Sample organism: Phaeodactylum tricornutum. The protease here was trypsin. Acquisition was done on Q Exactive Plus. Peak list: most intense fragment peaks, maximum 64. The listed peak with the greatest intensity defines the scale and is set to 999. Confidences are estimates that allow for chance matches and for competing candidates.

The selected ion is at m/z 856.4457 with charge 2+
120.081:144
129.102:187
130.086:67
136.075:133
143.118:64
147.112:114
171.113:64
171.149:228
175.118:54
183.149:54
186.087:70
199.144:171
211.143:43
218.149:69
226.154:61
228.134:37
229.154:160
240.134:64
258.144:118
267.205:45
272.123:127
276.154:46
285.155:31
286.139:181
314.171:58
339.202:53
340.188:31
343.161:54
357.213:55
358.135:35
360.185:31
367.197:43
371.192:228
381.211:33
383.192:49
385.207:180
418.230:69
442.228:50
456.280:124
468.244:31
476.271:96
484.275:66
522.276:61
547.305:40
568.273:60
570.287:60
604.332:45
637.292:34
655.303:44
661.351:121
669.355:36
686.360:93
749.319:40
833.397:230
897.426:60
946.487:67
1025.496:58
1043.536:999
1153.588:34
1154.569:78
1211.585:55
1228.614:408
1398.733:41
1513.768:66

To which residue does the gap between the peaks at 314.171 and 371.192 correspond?
Gap 57.021: glycine (G), residue mass 57.021.

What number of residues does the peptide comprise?
Peptide length = 17 residues.

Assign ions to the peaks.
129.102 → y1-H2O
130.086 → y1-NH3
143.118 → GI-CO internal
147.112 → y1
171.113 → GI internal
171.149 → a2
183.149 → PI-CO internal
186.087 → GQ internal
199.144 → b2
211.143 → PI internal
228.134 → GIG internal
258.144 → y2-H2O
272.123 → VDG internal
276.154 → y2
286.139 → ID[+57.0215] internal
314.171 → b3
339.202 → QPI internal
343.161 → ID[+57.0215]G internal
358.135 → D[+57.0215]GGA internal
371.192 → b4
383.192 → PID[+57.0215] internal
385.207 → VDGI internal
456.280 → a5
476.271 → y4
484.275 → b5
522.276 → y10^2+
547.305 → y5
568.273 → PID[+57.0215]GGA internal
604.332 → y6
661.351 → y7
669.355 → b7
833.397 → y8
946.487 → y9
1043.536 → y10
1153.588 → y11-H2O
1154.569 → y11-NH3
1211.585 → y12-NH3
1228.614 → y12

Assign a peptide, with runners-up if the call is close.
VVDGIGQPID[+57.0215]GGASLEK
Posterior probability: 0.90

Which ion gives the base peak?
The signal at m/z 1043.536 corresponds to y10, namely the last 10 residues (PIDGGASLEK), charge 1+.

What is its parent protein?
ATP synthase subunit alpha (PTTT1_LOCUS15819, A0A8J9S2W4), residues 125 to 141; the same sequence is also encoded elsewhere (other genes: 1).

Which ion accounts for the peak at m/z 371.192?
The ion b4 gives the peak at m/z 371.192; it corresponds to the first 4 residues (VVDG), charge 1+.